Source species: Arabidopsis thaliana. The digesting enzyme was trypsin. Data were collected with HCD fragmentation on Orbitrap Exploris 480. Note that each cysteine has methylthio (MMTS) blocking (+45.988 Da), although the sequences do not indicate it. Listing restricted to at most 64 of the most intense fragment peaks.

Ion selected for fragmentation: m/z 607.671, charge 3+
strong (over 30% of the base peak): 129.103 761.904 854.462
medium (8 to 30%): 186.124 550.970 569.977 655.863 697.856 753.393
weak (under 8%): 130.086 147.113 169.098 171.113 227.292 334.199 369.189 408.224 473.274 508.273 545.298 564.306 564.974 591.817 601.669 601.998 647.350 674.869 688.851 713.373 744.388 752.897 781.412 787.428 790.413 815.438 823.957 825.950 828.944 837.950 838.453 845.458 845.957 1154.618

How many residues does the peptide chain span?
The peptide is 17 residues long.

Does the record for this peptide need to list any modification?
None.

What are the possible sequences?
1. IGKPDRPLEGERPAGTK	0.99

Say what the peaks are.
761.904 y14++
129.103 y1-H2O+
854.462 y16++
186.124 int(GK)
569.977 y16+++
550.970 y15+++
753.393 y14-NH3++
655.863 y12++
752.897 y14-H2O++
825.950 y15++
601.998 precursor-NH3+++
845.957 y16-NH3++
147.113 y1+
1154.618 y11+
508.273 y14+++
815.438 y8+
130.086 y1-NH3+
713.373 y13++
838.453 b16++ isotope
369.189 int(PDR)
408.224 y8++
828.944 b16-H2O++
601.669 precursor-H2O+++
845.458 y16-H2O++
473.274 y5+
171.113 b2+
837.950 b16++
647.350 y12-NH3++
169.098 int(PA)
674.869 b12++
787.428 b15++
334.199 b6++